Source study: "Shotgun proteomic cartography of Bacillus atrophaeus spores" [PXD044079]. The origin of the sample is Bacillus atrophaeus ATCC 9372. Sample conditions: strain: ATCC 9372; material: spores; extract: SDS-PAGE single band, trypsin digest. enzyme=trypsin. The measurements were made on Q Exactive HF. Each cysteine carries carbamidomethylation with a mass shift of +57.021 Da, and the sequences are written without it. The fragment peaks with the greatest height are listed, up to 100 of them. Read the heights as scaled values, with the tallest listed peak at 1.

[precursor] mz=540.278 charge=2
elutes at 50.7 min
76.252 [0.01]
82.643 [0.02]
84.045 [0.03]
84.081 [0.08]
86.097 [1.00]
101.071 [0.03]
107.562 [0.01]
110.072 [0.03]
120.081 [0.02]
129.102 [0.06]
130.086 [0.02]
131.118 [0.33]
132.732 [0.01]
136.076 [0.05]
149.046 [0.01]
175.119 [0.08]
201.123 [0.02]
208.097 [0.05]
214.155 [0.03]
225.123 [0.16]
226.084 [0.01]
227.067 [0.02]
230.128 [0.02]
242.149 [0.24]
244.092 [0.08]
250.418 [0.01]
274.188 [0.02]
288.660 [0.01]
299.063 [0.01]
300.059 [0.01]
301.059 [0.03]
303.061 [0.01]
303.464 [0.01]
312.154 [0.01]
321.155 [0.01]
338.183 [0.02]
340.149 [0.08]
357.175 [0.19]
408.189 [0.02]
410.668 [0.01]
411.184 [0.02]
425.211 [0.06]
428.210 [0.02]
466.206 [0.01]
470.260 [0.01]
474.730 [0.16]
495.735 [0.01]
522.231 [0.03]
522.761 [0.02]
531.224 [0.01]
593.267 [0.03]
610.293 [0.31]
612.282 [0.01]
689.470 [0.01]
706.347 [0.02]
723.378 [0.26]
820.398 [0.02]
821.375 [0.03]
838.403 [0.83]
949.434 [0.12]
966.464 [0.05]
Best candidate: LQDLANSYR (almost certain, 99%)
PTMs: none
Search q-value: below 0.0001
Species: Bacillus atrophaeus
Neutral mass: 1078.541 Da
Peaks accounted for: y1 (175.119), y2 (338.183), y3 (425.211), y5 (610.293), y6 (723.378), y7 (838.403), y8 (966.464), b2 (242.149), b3 (357.175), b4 (470.260), y2-NH3 (321.155), y3-NH3 (408.189), y4-NH3 (522.231), y5-NH3 (593.267), y6-NH3 (706.347), y7-H2O (820.398), y7-NH3 (821.375), y8-NH3 (949.434), y8-H2O++ (474.730), b2-NH3 (225.123), b3-NH3 (340.149), a2 (214.155), internal QD (244.092), internal QDLA (428.210), imm. Q-NH3 (84.045), imm. L/I (86.097), imm. Q (101.071), imm. Y (136.076)